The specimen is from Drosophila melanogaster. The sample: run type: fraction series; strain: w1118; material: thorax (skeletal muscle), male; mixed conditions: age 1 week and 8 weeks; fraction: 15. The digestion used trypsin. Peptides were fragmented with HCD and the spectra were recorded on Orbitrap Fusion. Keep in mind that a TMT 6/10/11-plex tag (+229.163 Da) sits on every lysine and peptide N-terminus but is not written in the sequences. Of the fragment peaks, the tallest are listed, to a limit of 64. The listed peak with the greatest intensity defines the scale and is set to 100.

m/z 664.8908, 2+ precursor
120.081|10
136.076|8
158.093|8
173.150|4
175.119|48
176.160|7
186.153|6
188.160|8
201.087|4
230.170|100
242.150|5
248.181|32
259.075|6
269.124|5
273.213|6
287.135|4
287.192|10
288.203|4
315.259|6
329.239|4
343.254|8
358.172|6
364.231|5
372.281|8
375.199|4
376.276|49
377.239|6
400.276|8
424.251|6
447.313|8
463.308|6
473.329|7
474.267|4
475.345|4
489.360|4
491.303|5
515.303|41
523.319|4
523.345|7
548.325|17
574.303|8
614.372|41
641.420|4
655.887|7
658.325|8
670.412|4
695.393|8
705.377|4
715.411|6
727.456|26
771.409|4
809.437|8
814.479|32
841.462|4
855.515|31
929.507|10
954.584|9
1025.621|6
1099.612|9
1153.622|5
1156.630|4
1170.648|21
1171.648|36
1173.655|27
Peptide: GIDVIQVAER [almost certain, 99%]
Elemental formula: C55[13C]4H102N15[15N]O18
Calculated mass: 1327.7663 Da
Matched intensity: 50%
Bonds covered: 9 of 9
Measured neutral mass: 1327.767 Da
Peak labels: tag ion = 230.17, y1 = 175.12, b4 = 614.37, b3 = 515.30, y7 = 814.48, b6 = 855.52, b5 = 727.46, y8 = 929.51, b1 = 287.19, b7 = 954.58, b2 = 400.28, y1-NH3 = 158.09, a2 = 372.28, precursor-H2O^2 = 655.89, y3-NH3 = 358.17, y6 = 715.41, b8 = 1025.62, y3 = 375.20, y2-NH3 = 287.14, y4 = 474.27